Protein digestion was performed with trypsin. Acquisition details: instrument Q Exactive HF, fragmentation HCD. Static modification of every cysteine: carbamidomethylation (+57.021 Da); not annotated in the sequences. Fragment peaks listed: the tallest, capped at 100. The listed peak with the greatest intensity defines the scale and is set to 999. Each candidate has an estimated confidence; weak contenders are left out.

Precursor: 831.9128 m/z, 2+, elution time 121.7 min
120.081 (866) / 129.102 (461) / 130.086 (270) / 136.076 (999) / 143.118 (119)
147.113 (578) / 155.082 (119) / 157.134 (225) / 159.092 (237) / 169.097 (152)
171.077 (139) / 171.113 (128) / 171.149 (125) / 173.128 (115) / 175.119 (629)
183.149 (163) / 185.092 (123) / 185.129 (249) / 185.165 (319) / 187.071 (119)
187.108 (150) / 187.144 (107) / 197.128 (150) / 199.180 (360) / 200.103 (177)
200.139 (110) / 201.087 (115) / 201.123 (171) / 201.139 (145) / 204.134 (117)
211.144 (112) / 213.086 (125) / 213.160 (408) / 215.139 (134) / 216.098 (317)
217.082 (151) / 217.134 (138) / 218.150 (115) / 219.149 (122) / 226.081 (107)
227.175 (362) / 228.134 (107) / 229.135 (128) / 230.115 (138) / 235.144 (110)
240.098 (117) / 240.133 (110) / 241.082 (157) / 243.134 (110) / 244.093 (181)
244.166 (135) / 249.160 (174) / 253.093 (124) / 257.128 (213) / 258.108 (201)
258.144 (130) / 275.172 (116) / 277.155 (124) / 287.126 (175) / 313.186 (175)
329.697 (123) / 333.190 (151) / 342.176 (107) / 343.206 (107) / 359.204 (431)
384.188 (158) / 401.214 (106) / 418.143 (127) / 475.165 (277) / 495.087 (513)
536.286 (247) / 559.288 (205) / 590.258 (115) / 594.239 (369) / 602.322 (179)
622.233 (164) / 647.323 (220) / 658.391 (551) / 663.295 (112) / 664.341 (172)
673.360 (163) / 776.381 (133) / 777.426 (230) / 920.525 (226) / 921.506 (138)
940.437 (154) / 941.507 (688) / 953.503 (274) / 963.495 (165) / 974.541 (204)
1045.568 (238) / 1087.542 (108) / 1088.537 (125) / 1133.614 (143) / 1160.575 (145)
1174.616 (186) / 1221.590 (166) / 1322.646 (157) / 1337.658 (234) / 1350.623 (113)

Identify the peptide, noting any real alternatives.
LAQEEEWLQNFQK [99%]

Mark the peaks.
120.081  imm F
147.113  y1
129.102  y1-H2O
130.086  y1-NH3
185.129  b2
536.286  y4
159.092  imm W
777.426  y6
157.134  a2
313.186  b3
664.341  y5
1221.590  y9
258.144  y2-NH3
275.172  y2
1350.623  y10

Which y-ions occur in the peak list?
y1, y2, y4, y5, y6, y9 and y10.